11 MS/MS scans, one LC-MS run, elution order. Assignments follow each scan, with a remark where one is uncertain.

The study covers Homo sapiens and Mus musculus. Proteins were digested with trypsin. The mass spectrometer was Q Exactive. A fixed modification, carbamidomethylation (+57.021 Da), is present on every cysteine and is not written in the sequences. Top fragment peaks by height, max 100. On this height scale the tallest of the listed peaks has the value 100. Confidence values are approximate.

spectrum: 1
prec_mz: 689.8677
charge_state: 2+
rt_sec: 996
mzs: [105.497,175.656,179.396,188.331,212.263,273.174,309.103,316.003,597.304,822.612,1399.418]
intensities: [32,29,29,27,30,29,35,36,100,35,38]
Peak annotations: 597.304 is y5
What it could be:
1. K[Acetyl]PSMAPKHPSTR, 45%
2. other, 55%
Neutral mass: 1377.721 Da

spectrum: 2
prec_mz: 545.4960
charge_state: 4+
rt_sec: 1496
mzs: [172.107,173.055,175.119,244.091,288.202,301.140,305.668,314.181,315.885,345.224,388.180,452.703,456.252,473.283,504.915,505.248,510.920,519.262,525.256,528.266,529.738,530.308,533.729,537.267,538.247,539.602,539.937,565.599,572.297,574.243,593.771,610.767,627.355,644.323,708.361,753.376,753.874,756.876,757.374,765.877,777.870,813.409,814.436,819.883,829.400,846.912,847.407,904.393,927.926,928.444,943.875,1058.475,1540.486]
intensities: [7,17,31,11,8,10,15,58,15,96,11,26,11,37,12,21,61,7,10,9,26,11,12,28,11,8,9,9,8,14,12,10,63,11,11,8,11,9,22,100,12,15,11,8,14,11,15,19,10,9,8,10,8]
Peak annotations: no ion series assigned
What it could be: no confident match
Neutral mass: 2177.955 Da

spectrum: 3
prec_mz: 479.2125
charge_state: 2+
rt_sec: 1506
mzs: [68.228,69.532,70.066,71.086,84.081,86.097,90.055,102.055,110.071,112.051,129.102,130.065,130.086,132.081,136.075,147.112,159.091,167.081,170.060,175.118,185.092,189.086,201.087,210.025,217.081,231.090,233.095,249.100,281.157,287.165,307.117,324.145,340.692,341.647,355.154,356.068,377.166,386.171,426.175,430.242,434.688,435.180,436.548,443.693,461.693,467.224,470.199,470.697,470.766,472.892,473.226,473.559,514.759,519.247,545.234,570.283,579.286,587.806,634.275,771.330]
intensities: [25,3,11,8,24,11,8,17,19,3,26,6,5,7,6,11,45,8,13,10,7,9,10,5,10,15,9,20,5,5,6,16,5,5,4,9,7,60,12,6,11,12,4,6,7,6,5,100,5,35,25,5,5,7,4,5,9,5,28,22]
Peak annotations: 90.055 is y1, 519.247 is y5, 634.275 is y6, 771.330 is y7, 386.171 is y7²⁺, 324.145 is b2, 434.688 is b7²⁺, 201.087 is y2-H2O, 377.166 is y7-H2O²⁺, 426.175 is b7-NH3²⁺, 470.199 is parent-H2O²⁺, 470.697 is parent-NH3²⁺, 189.086 is internal SE-CO, 217.081 is internal SE, 102.055 is immonium E, 110.071 is immonium H, 159.091 is immonium W
What it could be:
1. WHDRGSEA, 50%
2. other, 50%
Neutral mass: 956.410 Da

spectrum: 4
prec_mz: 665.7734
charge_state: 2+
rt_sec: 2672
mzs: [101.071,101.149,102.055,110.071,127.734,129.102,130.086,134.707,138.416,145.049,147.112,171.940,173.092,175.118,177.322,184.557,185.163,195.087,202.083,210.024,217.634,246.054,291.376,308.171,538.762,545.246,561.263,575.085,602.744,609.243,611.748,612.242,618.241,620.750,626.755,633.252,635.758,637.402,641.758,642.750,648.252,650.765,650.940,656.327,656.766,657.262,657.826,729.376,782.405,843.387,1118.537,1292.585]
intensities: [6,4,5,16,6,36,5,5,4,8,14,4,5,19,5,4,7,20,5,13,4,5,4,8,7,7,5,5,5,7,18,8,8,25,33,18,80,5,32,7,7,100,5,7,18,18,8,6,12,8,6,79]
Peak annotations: no ion series assigned
What it could be: no reliable match
Neutral mass: 1329.532 Da

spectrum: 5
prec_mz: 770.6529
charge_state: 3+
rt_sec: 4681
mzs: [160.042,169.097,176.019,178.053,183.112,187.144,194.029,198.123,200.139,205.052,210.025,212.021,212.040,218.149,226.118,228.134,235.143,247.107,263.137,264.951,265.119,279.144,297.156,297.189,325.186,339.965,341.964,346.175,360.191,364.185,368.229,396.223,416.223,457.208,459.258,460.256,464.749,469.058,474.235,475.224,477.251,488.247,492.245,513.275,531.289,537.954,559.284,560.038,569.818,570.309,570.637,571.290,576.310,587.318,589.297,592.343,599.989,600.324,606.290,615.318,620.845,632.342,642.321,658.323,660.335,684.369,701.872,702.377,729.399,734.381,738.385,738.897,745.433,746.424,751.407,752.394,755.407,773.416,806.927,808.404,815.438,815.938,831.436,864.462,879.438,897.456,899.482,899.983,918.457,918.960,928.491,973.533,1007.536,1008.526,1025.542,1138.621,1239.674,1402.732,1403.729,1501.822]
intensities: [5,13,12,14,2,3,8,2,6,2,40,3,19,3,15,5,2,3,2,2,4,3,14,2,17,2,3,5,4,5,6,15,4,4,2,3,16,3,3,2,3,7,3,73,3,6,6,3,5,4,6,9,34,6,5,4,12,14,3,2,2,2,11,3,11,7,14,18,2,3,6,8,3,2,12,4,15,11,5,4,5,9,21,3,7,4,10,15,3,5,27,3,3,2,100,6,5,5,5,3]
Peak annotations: no ion series assigned
What it could be: none found
Neutral mass: 2308.937 Da

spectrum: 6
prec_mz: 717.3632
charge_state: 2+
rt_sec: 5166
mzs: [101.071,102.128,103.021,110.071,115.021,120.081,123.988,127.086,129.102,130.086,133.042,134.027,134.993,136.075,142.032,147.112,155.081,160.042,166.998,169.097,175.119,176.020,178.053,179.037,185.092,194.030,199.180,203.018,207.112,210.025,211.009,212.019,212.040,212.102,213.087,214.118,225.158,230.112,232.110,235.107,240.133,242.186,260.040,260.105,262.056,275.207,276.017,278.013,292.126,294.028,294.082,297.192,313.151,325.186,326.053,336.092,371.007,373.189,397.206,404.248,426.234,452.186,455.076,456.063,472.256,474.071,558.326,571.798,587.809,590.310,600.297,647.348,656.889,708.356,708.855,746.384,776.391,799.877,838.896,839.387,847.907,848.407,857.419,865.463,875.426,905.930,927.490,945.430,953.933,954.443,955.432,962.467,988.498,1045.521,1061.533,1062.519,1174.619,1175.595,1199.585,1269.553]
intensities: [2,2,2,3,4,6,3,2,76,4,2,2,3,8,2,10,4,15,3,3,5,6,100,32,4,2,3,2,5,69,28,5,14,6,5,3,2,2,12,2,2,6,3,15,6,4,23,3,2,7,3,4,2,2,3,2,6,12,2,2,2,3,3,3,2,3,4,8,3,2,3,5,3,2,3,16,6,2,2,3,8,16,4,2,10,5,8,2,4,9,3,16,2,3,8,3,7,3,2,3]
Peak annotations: 175.119 is y1, 647.348 is y6, 776.391 is y7, 962.467 is y8, 1061.533 is y9, 1174.619 is y10, 587.809 is y10²⁺, 260.105 is b2, 373.189 is b3, 472.256 is b4, 945.430 is y8-NH3, 133.042 is a1, 232.110 is a2, 708.356 is parent-H2O²⁺, 708.855 is parent-NH3²⁺
What it could be:
1. CVLVWEGTAKDR, 90%
Formula: C62H100N18O19S
Monoisotopic mass: 1432.7133 Da
Neutral mass: 1432.712 Da

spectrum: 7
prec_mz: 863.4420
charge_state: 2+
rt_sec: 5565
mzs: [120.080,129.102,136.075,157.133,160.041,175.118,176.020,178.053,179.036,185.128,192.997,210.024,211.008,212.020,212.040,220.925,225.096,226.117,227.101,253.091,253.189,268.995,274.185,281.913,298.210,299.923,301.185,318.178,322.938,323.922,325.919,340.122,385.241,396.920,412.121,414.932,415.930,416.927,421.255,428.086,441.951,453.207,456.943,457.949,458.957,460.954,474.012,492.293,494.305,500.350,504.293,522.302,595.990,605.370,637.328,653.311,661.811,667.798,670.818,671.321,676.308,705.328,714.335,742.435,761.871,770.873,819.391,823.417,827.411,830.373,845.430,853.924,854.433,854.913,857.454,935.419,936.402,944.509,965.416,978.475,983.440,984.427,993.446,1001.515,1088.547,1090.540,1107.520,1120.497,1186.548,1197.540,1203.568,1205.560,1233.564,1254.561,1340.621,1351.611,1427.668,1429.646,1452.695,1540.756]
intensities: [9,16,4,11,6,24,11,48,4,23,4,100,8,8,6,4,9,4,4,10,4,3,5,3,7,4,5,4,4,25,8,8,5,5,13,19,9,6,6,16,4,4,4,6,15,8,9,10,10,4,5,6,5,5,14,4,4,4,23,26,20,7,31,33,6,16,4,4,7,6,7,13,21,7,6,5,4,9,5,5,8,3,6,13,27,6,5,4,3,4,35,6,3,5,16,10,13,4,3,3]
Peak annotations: 175.118 is y1, 274.185 is y2, 421.255 is y3, 492.293 is y4, 605.370 is y5, 742.435 is y6, 857.454 is y7, 944.509 is y8, 1001.515 is y9, 1088.547 is y10, 1203.568 is y11, 1340.621 is y12, 670.818 is y12²⁺, 1427.668 is y13, 714.335 is y13²⁺, 1540.756 is y14, 770.873 is y14²⁺, 827.411 is y15²⁺, 185.128 is b2, 298.210 is b3, 385.241 is b4, 522.302 is b5, 637.328 is b6, 983.440 is b10, 1120.497 is b11, 1233.564 is b12, 1186.548 is y11-NH3, 661.811 is y12-H2O²⁺, 705.328 is y13-H2O²⁺, 761.871 is y14-H2O²⁺, 504.293 is b5-H2O, 965.416 is b10-H2O, 157.133 is a2, 494.305 is a5, 853.924 is parent-H2O²⁺, 854.433 is parent-NH3²⁺, 225.096 is internal SH, 253.091 is internal HD, 318.178 is internal AFV, 340.122 is internal SHD, 453.207 is internal LSHD, 120.080 is immonium F, 671.321 is y12²⁺ iso1
What it could be:
1. ALLSHDSGSDHLAFVR at M+1, 90%
Formula: C75H117N23O24
Monoisotopic mass: 1723.8642 Da
Neutral mass: 1724.869 Da (M+1 peak)
Probable second peptide in the scan: FGGNPGGFGNQGGFGNSR, charge 2, m/z 863.89; its peaks: 993.446 is y10, 1197.540 is y12, 1254.561 is y13, 1351.611 is y14

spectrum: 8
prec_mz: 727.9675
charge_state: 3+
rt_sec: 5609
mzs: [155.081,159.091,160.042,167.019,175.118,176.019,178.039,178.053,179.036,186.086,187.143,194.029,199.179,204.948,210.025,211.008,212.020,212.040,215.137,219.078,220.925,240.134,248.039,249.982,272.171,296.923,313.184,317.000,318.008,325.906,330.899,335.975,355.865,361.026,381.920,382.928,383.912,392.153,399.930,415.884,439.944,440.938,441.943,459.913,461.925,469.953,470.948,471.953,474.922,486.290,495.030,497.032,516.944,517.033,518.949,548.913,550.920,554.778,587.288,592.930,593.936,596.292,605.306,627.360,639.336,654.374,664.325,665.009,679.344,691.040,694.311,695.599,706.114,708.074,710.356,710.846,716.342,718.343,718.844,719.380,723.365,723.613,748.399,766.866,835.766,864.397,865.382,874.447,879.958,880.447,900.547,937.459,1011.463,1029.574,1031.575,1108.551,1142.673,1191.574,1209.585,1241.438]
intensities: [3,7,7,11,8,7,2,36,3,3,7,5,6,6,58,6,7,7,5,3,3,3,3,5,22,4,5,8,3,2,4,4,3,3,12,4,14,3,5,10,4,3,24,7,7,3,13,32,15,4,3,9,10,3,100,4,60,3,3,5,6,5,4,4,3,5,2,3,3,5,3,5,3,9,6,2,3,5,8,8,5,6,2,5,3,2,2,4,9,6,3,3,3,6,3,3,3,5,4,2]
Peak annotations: no ion series assigned
What it could be: none found
Neutral mass: 2180.881 Da

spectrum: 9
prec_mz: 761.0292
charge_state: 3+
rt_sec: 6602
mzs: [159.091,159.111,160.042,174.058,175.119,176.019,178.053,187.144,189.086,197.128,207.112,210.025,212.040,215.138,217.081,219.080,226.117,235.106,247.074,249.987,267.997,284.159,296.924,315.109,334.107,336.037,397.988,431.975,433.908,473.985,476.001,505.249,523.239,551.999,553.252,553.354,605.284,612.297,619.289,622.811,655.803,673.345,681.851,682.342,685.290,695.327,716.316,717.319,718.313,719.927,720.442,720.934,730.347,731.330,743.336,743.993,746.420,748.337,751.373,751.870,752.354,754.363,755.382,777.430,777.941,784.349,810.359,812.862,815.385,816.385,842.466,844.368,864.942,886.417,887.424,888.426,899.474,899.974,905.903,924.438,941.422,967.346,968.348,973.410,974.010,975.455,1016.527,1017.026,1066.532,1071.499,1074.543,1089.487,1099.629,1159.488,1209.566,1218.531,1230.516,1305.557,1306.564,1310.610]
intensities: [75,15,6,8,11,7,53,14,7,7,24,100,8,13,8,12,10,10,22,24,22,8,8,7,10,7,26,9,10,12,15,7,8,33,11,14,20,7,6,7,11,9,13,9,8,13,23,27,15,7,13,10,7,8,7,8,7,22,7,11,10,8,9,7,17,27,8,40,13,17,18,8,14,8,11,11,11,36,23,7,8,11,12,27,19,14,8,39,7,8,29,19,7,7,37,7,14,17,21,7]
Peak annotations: no ion series assigned
What it could be: none found
Neutral mass: 2280.066 Da

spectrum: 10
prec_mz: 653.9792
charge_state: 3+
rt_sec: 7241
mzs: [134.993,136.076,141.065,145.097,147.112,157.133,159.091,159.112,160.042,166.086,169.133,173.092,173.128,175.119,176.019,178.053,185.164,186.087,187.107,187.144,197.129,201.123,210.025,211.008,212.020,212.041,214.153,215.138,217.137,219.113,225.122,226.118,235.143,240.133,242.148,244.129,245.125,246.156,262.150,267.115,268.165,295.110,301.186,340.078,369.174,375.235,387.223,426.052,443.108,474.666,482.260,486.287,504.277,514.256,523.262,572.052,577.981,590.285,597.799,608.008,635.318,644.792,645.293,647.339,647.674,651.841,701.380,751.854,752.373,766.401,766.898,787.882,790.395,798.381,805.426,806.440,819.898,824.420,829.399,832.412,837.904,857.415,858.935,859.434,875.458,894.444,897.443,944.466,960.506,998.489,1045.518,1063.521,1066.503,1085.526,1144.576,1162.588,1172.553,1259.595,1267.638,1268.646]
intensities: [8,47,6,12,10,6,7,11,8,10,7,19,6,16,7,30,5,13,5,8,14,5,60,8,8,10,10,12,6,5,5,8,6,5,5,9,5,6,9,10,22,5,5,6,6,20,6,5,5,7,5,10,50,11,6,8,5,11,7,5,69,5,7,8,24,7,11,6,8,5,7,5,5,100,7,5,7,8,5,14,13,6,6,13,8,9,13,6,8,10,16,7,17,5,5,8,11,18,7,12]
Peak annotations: no ion series assigned
What it could be: no confident match
Neutral mass: 1958.916 Da
A peptide near this m/z would explain some peaks: ATLTADKSSSTVYMELSR, charge 3, m/z 653.99; its peaks: 173.092 is b2, 175.119 is y1, 262.150 is y2, 375.235 is y3, 387.223 is b4, 504.277 is y4, 635.318 is y5, 701.380 is b7, 798.381 is y6, 1063.521 is b11, 1085.526 is y9, 1162.588 is b12, 1259.595 is y11

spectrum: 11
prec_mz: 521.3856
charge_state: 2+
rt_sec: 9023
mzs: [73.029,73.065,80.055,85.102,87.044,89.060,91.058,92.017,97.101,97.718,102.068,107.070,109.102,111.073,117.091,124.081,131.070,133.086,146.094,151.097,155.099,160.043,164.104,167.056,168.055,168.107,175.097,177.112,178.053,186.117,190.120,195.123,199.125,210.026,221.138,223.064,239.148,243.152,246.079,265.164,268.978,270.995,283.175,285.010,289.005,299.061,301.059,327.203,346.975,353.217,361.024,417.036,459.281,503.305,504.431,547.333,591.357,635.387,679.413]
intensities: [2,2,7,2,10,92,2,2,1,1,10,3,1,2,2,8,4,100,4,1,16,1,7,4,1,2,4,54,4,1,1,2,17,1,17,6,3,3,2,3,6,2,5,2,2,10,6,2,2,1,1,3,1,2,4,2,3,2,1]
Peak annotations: no ion series assigned
What it could be: no confident match
Neutral mass: 1040.757 Da